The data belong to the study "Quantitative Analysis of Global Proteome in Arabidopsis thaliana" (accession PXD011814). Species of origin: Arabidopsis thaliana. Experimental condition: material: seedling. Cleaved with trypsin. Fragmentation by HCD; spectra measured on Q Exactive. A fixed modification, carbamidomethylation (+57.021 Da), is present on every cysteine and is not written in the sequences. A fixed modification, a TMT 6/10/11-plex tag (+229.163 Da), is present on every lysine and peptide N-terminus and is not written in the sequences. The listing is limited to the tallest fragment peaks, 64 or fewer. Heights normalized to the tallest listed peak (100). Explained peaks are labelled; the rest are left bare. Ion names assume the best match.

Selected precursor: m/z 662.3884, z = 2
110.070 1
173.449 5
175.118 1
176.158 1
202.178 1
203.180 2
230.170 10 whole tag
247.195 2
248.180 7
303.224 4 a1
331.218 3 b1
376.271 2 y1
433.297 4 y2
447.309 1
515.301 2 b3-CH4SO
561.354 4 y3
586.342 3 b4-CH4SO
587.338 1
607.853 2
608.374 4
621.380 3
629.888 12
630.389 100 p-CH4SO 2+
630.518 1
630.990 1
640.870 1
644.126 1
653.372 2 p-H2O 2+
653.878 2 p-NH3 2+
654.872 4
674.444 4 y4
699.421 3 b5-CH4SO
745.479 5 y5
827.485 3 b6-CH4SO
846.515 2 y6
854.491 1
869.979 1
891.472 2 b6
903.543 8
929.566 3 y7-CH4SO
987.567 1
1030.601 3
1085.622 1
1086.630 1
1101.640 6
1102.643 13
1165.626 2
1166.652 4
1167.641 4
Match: TM[Oxidation]TALQGK [0.90]
Formula: C51[13C]8H104N12[15N]2O17S
Mass error: -0.8 ppm
Share of listed intensity explained: 62%
Cleavages seen: 7 of 7
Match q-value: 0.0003
Source protein: T-complex protein 1 subunit gamma (CCT3, Q84WV1)
Position in protein: 462-469
Protein's organism: Arabidopsis thaliana
Residues the ladder does not order: none